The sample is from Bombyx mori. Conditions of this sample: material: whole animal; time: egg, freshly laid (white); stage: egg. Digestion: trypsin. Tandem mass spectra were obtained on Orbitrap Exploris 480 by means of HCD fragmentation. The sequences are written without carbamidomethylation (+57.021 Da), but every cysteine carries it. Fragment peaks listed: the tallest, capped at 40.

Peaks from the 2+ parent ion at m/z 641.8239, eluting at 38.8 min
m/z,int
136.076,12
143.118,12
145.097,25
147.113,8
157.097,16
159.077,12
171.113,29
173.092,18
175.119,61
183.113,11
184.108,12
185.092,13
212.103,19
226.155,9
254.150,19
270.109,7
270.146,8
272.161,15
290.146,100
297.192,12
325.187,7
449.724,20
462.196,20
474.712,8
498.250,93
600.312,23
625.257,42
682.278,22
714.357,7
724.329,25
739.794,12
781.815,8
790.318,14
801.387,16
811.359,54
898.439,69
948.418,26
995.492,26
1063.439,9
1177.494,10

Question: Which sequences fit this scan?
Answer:
1) LSSPPSNPNVDR, very high, 99%

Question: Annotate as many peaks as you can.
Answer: 157.097 is int(SP-CO) | 175.119 is y1 | 183.113 is b2-H2O | 184.108 is int(NP-CO) | 185.092 is int(SP) | 212.103 is int(NP) | 270.146 is b3-H2O | 290.146 is y2 | 449.724 is y8²⁺ | 498.250 is y9²⁺ | 600.312 is y5 | 714.357 is y6 | 801.387 is y7 | 898.439 is y8 | 995.492 is y9
Probable second peptide in the scan: LGTATDGENDHSVYGDDR, 3+, precursor 641.28. Ions: 171.113 is b2 | 272.161 is b3 | 462.196 is y4 | 625.257 is y5 | 724.329 is y6 | 811.359 is y7 | 948.418 is y8 | 1063.439 is y9 | 1177.494 is y10